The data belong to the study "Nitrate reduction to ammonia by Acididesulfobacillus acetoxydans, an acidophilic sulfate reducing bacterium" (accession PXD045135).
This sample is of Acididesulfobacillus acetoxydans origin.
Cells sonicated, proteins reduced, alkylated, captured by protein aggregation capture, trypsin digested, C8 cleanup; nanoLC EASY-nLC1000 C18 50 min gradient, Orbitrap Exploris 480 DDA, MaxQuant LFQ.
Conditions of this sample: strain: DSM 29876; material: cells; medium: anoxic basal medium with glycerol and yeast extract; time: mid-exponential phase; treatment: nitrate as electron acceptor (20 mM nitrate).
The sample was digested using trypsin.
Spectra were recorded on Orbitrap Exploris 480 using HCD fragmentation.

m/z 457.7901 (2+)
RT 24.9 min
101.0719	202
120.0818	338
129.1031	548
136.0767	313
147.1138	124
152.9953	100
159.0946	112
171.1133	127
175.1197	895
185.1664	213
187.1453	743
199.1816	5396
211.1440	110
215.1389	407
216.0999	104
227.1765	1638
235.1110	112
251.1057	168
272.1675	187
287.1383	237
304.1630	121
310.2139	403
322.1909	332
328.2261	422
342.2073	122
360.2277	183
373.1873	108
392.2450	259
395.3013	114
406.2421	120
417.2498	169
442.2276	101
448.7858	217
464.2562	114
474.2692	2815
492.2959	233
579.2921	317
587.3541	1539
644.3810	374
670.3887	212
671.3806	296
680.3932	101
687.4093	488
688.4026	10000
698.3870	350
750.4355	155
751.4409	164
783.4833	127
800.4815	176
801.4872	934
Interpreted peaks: 175.1197 -> y1, 304.1630 -> y2, 417.2498 -> y3, 474.2692 -> y4, 587.3541 -> y5, 688.4026 -> y6, 801.4872 -> y7, 227.1765 -> b2, 328.2261 -> b3, 287.1383 -> y2-NH3, 670.3887 -> y6-H2O, 671.3806 -> y6-NH3, 783.4833 -> y7-H2O, 392.2450 -> y7-H2O++, 310.2139 -> b3-H2O, 199.1816 -> a2, 448.7858 -> p-H2O++, 171.1133 -> int LG, 187.1453 -> int IT-CO, 215.1389 -> int IT
Sequence: LITLGLER
Match probability: 0.99
PTMs: none
Monoisotopic mass: 913.5597 Da
Mass error: +6.5 ppm
Cleavages seen: 7 of 7
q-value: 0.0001
Source protein: D-alanine--D-alanine ligase (ddl, A0A8S0VXI6)
Location: 354-361
Species: Acididesulfobacillus acetoxydans